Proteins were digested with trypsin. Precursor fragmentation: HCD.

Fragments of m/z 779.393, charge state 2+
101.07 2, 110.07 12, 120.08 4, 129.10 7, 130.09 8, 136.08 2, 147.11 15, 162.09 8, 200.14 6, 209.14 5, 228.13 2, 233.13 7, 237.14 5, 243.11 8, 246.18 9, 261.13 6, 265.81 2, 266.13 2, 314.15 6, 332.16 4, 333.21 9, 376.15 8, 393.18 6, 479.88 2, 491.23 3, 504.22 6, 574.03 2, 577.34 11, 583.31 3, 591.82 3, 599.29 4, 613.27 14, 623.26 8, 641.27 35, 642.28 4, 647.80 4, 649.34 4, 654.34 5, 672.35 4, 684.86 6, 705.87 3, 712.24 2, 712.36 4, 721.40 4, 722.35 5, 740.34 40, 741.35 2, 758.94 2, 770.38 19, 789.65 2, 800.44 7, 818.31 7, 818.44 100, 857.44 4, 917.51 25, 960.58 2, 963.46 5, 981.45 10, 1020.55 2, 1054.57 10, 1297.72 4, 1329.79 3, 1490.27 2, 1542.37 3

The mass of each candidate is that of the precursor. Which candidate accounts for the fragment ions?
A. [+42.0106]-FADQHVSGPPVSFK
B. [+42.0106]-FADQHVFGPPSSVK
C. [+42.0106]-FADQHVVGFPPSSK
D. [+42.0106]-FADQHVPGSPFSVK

[+42.0106]-FADQHVPGSPFSVK, option D.

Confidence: fairly high, 90%
Explained peaks:
101.07,imm(Q)
110.07,imm(H)
120.08,imm(F)
129.10,y1-H2O
130.09,y1-NH3
147.11,y1
162.09,a1
209.14,HV-CO internal
233.13,a2
237.14,HV internal
243.11,b2-H2O
246.18,y2
261.13,b2
266.13,QH internal
314.15,SPF-H2O internal
332.16,SPF internal
333.21,y3
376.15,b3
491.23,b9++
504.22,b4
577.34,y5
583.31,y11-NH3++
591.82,y11++
613.27,a5
623.26,b5-H2O
641.27,b5
647.80,b12-H2O++
649.34,y12++
684.86,y13++
740.34,b6
770.38,precursor-H2O++
800.44,y8-H2O
818.44,y8
917.51,y9
981.45,b9
1054.57,y10